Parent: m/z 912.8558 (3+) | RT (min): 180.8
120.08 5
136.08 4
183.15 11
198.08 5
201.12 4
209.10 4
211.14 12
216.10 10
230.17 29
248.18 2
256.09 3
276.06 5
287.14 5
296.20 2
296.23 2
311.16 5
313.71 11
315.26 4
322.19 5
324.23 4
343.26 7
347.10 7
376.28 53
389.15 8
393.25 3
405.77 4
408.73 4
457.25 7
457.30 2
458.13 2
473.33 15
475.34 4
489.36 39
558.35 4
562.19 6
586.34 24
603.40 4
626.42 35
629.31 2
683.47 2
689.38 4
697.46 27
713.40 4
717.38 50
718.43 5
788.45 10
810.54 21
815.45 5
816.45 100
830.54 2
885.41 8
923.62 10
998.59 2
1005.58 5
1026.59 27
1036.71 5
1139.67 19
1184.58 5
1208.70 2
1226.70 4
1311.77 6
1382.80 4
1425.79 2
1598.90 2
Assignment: (+229.16)-LNEMVPLISQAC(+57.02)DLLLAHLK(+229.16)
Certainty: 0.99
Modified residues: a TMT 6/10/11-plex tag on the N-terminus, carbamidomethylation on C12 and a TMT 6/10/11-plex tag on K20 | Molecular formula: C117[13C]8H212N28[15N]2O33S2 | Precursor mass error: -1.0 ppm | Protein match: Thromboxane-A synthase (TBXAS1, P24557) | Location: 148-167
Ions assigned: 183.15 (int(PL-CO)), 201.12 (int(IS)), 209.10 (int(AH)), 211.14 (int(PL)), 216.10 (int(SQ)), 230.17 (cleaved tag), 276.06 (int(C(+57.02)D)), 287.14 (int(SQA)), 313.71 (y(3)++), 315.26 (a(1)+), 322.19 (int(LAH)), 324.23 (int(PLI)), 343.26 (b(1)+), 347.10 (int(AC(+57.02)D)), 376.28 (y(1)+), 389.15 (int(C(+57.02)DL)), 405.77 (y(5)++), 457.30 (b(2)+), 489.36 (y(2)+), 558.35 (a(3)+), 586.34 (b(3)+), 626.42 (y(3)+), 689.38 (a(4)+), 697.46 (y(4)+), 717.38 (b(4)+), 788.45 (a(5)+), 810.54 (y(5)+), 816.45 (b(5)+), 923.62 (y(6)+), 998.59 (a(7)+), 1026.59 (b(7)+), 1036.71 (y(7)+), 1139.67 (b(8)+), 1208.70 (b(9)-H2O+), 1226.70 (b(9)+), 1311.77 (y(9)+), 1382.80 (y(10)+), 1425.79 (b(11)+)

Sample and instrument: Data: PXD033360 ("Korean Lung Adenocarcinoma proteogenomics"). Sample source (organism): Homo sapiens. Sample details: material: lung tissue; clinical group: never-smoker lung adenocarcinoma without EGFR or ALK alteration; extract: tryptic peptides, high-pH reversed-phase fraction, global proteome; fraction: 7. Proteins were subjected to digestion with trypsin. Instrument: Q Exactive, HCD.